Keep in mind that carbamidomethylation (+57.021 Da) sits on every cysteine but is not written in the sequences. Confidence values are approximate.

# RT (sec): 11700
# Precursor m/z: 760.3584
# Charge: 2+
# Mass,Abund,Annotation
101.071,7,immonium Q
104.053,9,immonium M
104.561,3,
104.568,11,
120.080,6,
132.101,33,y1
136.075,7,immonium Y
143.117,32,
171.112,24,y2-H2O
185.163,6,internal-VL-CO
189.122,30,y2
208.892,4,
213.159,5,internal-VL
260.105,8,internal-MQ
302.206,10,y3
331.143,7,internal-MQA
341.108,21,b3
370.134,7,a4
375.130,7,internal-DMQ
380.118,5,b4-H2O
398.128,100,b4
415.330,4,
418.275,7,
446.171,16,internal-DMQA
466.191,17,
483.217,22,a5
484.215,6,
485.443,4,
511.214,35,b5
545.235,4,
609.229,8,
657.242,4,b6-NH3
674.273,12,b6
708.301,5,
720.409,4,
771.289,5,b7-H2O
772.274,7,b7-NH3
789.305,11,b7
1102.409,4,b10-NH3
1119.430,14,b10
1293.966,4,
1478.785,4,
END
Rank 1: (-17.03)-QDNGLYDMQAVLGL [0.99]
Molecular formula: C66H102N16O23S
Bonds covered: 9 of 13
Organism: Bordetella bronchiseptica
Neutral mass: 1518.702 Da
Order taken from the database: Q1-N3, M8-A10

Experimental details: Sample origin: Bordetella bronchiseptica. Recorded for this sample: material: cells; medium: Stainer-Scholte medium. Peptides were produced with trypsin as the protease. Acquisition was done on Q Exactive.